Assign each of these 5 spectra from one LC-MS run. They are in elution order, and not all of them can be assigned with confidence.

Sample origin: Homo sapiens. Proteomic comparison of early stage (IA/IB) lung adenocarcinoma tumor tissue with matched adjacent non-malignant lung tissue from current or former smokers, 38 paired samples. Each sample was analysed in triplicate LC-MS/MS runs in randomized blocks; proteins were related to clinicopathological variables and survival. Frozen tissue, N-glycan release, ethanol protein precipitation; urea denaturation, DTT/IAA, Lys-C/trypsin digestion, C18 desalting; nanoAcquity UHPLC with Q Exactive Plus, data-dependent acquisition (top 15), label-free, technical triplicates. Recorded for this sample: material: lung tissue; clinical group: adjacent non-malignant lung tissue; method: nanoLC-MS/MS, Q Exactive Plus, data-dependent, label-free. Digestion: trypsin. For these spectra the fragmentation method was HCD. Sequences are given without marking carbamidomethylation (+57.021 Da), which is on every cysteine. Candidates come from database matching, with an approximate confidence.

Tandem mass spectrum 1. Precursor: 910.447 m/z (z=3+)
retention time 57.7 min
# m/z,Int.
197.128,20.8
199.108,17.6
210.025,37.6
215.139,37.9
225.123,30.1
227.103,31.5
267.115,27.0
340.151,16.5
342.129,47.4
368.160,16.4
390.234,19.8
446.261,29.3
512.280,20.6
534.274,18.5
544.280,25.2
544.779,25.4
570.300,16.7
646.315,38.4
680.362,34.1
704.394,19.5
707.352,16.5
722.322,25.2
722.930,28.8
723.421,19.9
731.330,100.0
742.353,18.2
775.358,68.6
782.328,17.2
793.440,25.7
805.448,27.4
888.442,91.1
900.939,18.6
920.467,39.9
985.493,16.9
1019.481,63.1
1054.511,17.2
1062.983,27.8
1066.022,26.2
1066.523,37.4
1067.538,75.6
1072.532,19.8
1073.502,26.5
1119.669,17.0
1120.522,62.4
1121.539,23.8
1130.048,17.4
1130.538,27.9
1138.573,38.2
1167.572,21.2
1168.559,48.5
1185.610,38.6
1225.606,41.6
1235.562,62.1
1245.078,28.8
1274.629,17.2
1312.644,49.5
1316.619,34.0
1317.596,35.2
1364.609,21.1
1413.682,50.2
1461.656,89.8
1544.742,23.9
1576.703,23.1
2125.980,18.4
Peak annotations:
390.234	y3 +KDK
704.394	y6 +SQV
805.448	y7 +T
920.467	y8 +D
1067.538	y9 +F
534.274	y9^2
1138.573	y10 +A
1225.606	y11 +S
1312.644	y12 +S
1413.682	y13 +T
707.352	y13^2
1544.742	y14 +M
1073.502	y20^2
1130.538	y21^2 +N
985.493	b9
1072.532	b10 +S
1185.610	b11 +L
1121.539	y10-NH3
1235.562	y23-H2O^2
1054.511	b10-H2O
Assignment: LKDLNSQADSLMTSSAFDTSQVKDK
P(correct): 99%

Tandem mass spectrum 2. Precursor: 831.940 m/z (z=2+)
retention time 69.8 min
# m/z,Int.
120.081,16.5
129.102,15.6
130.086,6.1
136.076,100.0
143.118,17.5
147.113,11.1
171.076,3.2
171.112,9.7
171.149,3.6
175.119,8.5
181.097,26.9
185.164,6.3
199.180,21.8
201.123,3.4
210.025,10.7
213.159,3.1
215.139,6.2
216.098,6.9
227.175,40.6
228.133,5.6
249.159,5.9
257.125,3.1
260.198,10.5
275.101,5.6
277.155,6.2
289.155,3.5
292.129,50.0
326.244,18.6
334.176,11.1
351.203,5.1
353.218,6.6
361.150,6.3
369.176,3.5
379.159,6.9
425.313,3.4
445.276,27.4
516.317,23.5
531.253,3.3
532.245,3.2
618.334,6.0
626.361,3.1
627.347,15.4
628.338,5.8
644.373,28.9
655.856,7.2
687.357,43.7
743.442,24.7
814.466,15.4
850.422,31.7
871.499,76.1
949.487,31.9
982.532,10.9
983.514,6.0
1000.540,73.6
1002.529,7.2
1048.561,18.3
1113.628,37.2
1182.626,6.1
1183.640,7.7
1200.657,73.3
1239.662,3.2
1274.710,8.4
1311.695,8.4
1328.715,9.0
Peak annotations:
147.113	y1 +K
260.198	y2 +L
445.276	y4 +GQ
516.317	y5 +A
644.373	y6 +Q
743.442	y7 +V
871.499	y9 +GA
1000.540	y10 +E
1113.628	y11 +L
1200.657	y12 +S
1328.715	y13 +Q
171.112	b2 +GI
334.176	b3 +Y
129.102	y1-H2O
130.086	y1-NH3
627.347	y6-NH3
982.532	y10-H2O
983.514	y10-NH3
1183.640	y12-NH3
1311.695	y13-NH3
655.856	y13-H2O^2
531.253	b5-H2O
532.245	b5-NH3
143.118	a2
201.123	internal SL
216.098	internal QS
228.133	internal VQ
249.159	internal IY-CO
257.125	internal QAG
277.155	internal IY
292.129	internal YQ
361.150	internal YQS-H2O
379.159	internal YQS
136.076	Imm-Y
Assignment: GIYQSLEGAVQAGQLK picked at isotope +1
P(correct): 85%
Alternative assignments: none of these - 15%

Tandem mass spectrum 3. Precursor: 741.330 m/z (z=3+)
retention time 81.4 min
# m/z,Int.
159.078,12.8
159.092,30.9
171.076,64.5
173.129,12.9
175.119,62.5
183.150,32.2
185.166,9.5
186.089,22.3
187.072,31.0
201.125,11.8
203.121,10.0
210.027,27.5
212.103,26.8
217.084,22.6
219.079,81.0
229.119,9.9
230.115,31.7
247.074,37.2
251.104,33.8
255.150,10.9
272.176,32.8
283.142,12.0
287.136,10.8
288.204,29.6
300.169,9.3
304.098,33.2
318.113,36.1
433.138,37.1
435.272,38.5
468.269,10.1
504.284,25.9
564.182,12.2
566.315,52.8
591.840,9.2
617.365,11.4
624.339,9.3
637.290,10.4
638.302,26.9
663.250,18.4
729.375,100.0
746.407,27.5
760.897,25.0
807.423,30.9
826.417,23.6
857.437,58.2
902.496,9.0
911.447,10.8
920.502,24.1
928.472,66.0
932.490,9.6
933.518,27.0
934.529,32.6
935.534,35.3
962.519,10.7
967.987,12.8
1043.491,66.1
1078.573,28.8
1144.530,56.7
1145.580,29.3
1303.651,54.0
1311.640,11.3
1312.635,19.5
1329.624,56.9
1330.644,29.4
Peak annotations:
175.119	y1 +R
288.204	y2 +L
435.272	y3 +F
566.315	y4 +M
729.375	y5 +Y
857.437	y6 +Q
928.472	y7 +A
1043.491	y8 +D
1144.530	y9 +T
1329.624	y11 +GQ
247.074	b2 +DM
304.098	b3 +G
433.138	b4 +E
564.182	b5 +M
663.250	b6 +V
911.447	y7-NH3
1311.640	y11-H2O
219.079	a2
159.078	internal GE-CO
173.129	internal VT-CO
186.089	internal QG
187.072	internal GE
201.125	internal VT
212.103	internal TQ-H2O
217.084	internal TD
230.115	internal TQ
287.136	internal TQG
318.113	internal MGE
1312.635	y11-H2O M+1
Assignment: DMGEMVTQGQTDAQYMFLR picked at isotope +1
P(correct): 90%

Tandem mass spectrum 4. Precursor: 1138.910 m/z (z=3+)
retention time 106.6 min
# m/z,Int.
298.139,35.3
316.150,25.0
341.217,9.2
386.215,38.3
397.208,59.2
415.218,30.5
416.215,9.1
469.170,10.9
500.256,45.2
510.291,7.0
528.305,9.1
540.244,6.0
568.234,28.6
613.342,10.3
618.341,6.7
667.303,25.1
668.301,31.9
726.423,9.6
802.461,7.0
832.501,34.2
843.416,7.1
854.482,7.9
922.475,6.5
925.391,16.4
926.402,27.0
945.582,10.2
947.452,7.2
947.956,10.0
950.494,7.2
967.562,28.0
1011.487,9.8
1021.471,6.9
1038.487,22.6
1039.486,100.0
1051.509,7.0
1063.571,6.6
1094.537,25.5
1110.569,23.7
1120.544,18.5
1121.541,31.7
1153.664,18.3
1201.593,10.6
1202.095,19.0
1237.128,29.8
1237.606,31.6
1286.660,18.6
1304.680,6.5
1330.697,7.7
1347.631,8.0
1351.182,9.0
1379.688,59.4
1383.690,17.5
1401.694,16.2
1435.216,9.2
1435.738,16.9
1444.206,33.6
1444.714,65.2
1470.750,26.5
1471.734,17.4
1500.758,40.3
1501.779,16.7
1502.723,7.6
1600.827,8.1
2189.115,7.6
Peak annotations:
386.215	y3 +PNR
500.256	y4 +N
613.342	y5 +L
726.423	y6 +L
854.482	y7 +Q
967.562	y8 +I
1153.664	y10 +SV
1470.750	y13 +SDD
1094.537	y19^2
1201.593	y21^2 +TI
1237.128	y22^2 +A
1286.660	y23^2 +V
1351.182	y24^2 +E
1379.688	y25^2 +G
1444.206	y26^2 +E
1500.758	y27^2 +I
1600.827	y29^2 +TV
316.150	b3 +DVT
415.218	b4 +V
528.305	b5 +I
843.416	b8 +EGE
1401.694	b26^2
1435.216	y26-H2O^2
298.139	b3-H2O
397.208	b4-H2O
510.291	b5-H2O
341.217	internal VIQ
1202.095	y21^2 M+1
1444.714	y26^2 M+1
Assignment: DVTVIEGEVATISCQVN[Deamidated]KSDDSVIQLLNPNR
P(correct): 60%
Alternative assignments: DVTVIEGEVATISCQ[Deamidated]VNKSDDSVIQLLNPNR - 35%
Positional isomers that this scan does not fully resolve.

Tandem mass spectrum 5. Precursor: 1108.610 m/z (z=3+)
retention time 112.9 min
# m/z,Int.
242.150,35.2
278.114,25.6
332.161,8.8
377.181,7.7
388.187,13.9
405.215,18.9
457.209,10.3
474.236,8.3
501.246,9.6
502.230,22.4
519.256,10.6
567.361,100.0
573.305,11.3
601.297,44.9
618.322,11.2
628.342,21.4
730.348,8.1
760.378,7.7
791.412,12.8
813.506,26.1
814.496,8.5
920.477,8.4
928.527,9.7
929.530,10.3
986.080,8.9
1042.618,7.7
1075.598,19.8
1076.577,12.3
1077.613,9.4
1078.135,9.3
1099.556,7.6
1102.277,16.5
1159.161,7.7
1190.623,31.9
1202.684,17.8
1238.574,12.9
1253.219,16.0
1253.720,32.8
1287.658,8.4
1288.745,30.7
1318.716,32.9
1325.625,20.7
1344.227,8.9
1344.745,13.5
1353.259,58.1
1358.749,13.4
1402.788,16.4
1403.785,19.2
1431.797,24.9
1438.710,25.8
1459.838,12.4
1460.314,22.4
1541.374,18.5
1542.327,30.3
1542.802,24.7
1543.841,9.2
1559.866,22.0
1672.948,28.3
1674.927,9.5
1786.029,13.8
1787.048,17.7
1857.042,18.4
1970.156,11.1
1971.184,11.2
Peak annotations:
567.361	y5
813.506	y7 +FV
928.527	y8 +D
1075.598	y9 +F
1190.623	y10 +D
1318.716	y11 +K
1431.797	y12 +L
1559.866	y13 +Q
1672.948	y14 +L
1786.029	y15 +L
1857.042	y16 +A
1970.156	y17 +L
1159.161	y20^2 +YAL
1202.684	y21^2 +S
1253.219	y22^2 +T
1288.745	y23^2 +A
1353.259	y24^2 +E
1402.788	y25^2 +V
242.150	b2 +QL
405.215	b3 +Y
519.256	b4 +N
618.322	b5 +V
1344.227	y24-H2O^2
1344.745	y24-NH3^2
388.187	b3-NH3
501.246	b4-H2O
502.230	b4-NH3
601.297	b5-NH3
730.348	b6-NH3
1102.277	precursor-H2O^3
278.114	internal YN
377.181	internal YNV
929.530	y8 M+1
1253.720	y22^2 M+1
Assignment: QLYNVEATSYALLALLQLKDFDFVPPVVR picked at isotope +1
P(correct): 90%